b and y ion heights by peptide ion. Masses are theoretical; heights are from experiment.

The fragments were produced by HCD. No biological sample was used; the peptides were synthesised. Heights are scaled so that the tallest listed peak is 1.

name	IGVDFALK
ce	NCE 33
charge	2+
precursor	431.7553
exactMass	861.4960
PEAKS
749.4192 Th / 1.000 y7
593.3293 Th / 0.260 y5
260.1969 Th / 0.240 y2
478.3024 Th / 0.240 y4
147.1128 Th / 0.190 y1
331.2340 Th / 0.170 y3
692.3978 Th / 0.170 y6
171.1128 Th / 0.150 b2
603.3137 Th / 0.060 b6
385.2082 Th / 0.030 b4
270.1812 Th / 0.010 b3

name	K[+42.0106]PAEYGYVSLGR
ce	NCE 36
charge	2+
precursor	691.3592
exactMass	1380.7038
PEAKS
1114.5527 Th / 1.000 y10
914.4730 Th / 0.960 y8
1211.6055 Th / 0.890 y11
751.4097 Th / 0.760 y7
1043.5156 Th / 0.710 y9
339.2027 Th / 0.500 b3
268.1656 Th / 0.280 b2
432.2565 Th / 0.230 y4
531.3250 Th / 0.180 y5
606.3064 Th / 0.170 y11^2+
694.3882 Th / 0.170 y6
175.1190 Th / 0.140 y1
468.2453 Th / 0.140 b4
232.1404 Th / 0.060 y2
345.2245 Th / 0.060 y3
851.3934 Th / 0.010 b7

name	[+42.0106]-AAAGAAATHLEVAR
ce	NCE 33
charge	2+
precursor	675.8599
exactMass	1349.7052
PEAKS
313.1506 Th / 1.000 b4
185.0921 Th / 0.850 b2
1095.5906 Th / 0.650 y11
896.4948 Th / 0.620 y8
967.5320 Th / 0.600 y9
384.1878 Th / 0.580 b5
256.1292 Th / 0.510 b3
825.4577 Th / 0.470 y7
724.4100 Th / 0.400 y6
583.8174 Th / 0.290 y12^2+
548.2989 Th / 0.280 y11^2+
455.2249 Th / 0.270 b6
484.2696 Th / 0.260 y9^2+
175.1190 Th / 0.250 y1
587.3511 Th / 0.220 y5
619.3360 Th / 0.210 y13^2+
1038.5691 Th / 0.200 y10
474.2671 Th / 0.160 y4
519.7881 Th / 0.150 y10^2+
345.2245 Th / 0.120 y3
1166.6277 Th / 0.120 y12
413.2325 Th / 0.100 y7^2+
246.1561 Th / 0.090 y2
448.7511 Th / 0.090 y8^2+
526.2620 Th / 0.070 b7
1006.4952 Th / 0.050 b11
764.3686 Th / 0.040 b9
877.4526 Th / 0.030 b10
1237.6648 Th / 0.030 y13

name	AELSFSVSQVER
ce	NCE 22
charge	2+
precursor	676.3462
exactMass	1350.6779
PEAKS
804.4210 Th / 1.000 y7
618.3206 Th / 0.900 y5
1038.5215 Th / 0.740 y9
201.0870 Th / 0.680 b2
951.4894 Th / 0.590 y8
576.3064 Th / 0.560 y10^2+
314.1711 Th / 0.420 b3
717.3890 Th / 0.370 y6
401.2031 Th / 0.330 b4
1151.6055 Th / 0.220 y10
531.2885 Th / 0.170 y4
304.1616 Th / 0.160 y2
548.2715 Th / 0.140 b5
403.2299 Th / 0.130 y3
175.1190 Th / 0.110 y1
476.2484 Th / 0.100 y8^2+
635.3035 Th / 0.090 b6
734.3719 Th / 0.090 b7
519.7643 Th / 0.040 y9^2+
640.8277 Th / 0.040 y11^2+
1048.5310 Th / 0.040 b10
821.4039 Th / 0.030 b8
1177.5735 Th / 0.030 b11
949.4625 Th / 0.020 b9

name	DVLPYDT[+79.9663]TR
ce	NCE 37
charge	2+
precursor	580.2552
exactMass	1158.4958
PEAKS
215.1026 Th / 1.000 b2
276.1666 Th / 0.510 y2
416.6655 Th / 0.400 y6^2+
832.3237 Th / 0.380 y6
175.1190 Th / 0.200 y1
572.2076 Th / 0.090 y4
328.1867 Th / 0.030 b3

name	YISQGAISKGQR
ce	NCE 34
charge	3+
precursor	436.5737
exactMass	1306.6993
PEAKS
816.4686 Th / 1.000 y8
575.3260 Th / 0.850 y5
516.2833 Th / 0.790 y10^2+
175.1190 Th / 0.580 y1
360.1990 Th / 0.450 y3
688.4100 Th / 0.410 y6
408.7379 Th / 0.290 y8^2+
488.2939 Th / 0.290 y4
759.4471 Th / 0.140 y7
572.8253 Th / 0.120 y11^2+
277.1547 Th / 0.110 b2
472.7672 Th / 0.100 y9^2+
288.1666 Th / 0.080 y5^2+
303.1775 Th / 0.070 y2
344.7086 Th / 0.070 y6^2+
380.2272 Th / 0.050 y7^2+
1031.5592 Th / 0.040 y10
567.3011 Th / 0.030 b11^2+
944.5272 Th / 0.030 y9

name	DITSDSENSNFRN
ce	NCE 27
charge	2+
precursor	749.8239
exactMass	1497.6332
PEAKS
1169.4818 Th / 1.000 y10
229.1183 Th / 0.940 b2
967.4228 Th / 0.820 y8
1270.5294 Th / 0.820 y11
1082.4497 Th / 0.710 y9
635.7684 Th / 0.700 y11^2+
751.3482 Th / 0.650 y6
330.1660 Th / 0.540 b3
637.3052 Th / 0.390 y5
289.1619 Th / 0.350 y2
880.3907 Th / 0.320 y7
436.2303 Th / 0.280 y3
550.2732 Th / 0.250 y4
619.2570 Th / 0.100 b6
532.2249 Th / 0.090 b5
133.0608 Th / 0.080 y1
417.1980 Th / 0.060 b4
748.2996 Th / 0.060 b7
585.2445 Th / 0.050 y10^2+
541.7285 Th / 0.040 y9^2+
1210.4858 Th / 0.030 b11

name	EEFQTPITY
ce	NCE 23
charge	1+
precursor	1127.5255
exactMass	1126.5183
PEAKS
493.2657 Th / 1.000 y4
635.2672 Th / 0.460 b5
594.3134 Th / 0.230 y5
946.4517 Th / 0.180 b8
845.4039 Th / 0.160 b7
534.2195 Th / 0.060 b4
283.1288 Th / 0.050 y2
722.3719 Th / 0.050 y6
869.4404 Th / 0.050 y7
732.3199 Th / 0.030 b6
406.1609 Th / 0.020 b3

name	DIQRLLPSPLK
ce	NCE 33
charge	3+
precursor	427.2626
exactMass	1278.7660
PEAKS
357.2496 Th / 1.000 y3
513.2780 Th / 0.988 b4
541.3344 Th / 0.988 y5
626.3621 Th / 0.837 b5
526.3348 Th / 0.430 y9^2+
257.1426 Th / 0.407 b4^2+
147.1128 Th / 0.395 y1
444.2816 Th / 0.326 y4
271.1708 Th / 0.267 y5^2+
260.1969 Th / 0.209 y2
229.1183 Th / 0.163 b2
739.4461 Th / 0.140 b6
313.6847 Th / 0.070 b5^2+
462.3055 Th / 0.047 y8^2+
654.4185 Th / 0.035 y6

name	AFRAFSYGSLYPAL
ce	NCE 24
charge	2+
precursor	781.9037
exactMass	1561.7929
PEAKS
300.1918 Th / 1.000 y3
1263.6157 Th / 0.820 b11
1100.5524 Th / 0.210 b10
463.2551 Th / 0.130 y4
632.3115 Th / 0.050 b11^2+
550.7798 Th / 0.040 b10^2+
680.8379 Th / 0.040 b12^2+
987.4683 Th / 0.040 b9
716.3564 Th / 0.030 b13^2+
203.1390 Th / 0.020 y2
494.2378 Th / 0.020 b9^2+
593.3195 Th / 0.020 b5
843.4148 Th / 0.020 b7
680.3515 Th / 0.010 b6
900.4363 Th / 0.010 b8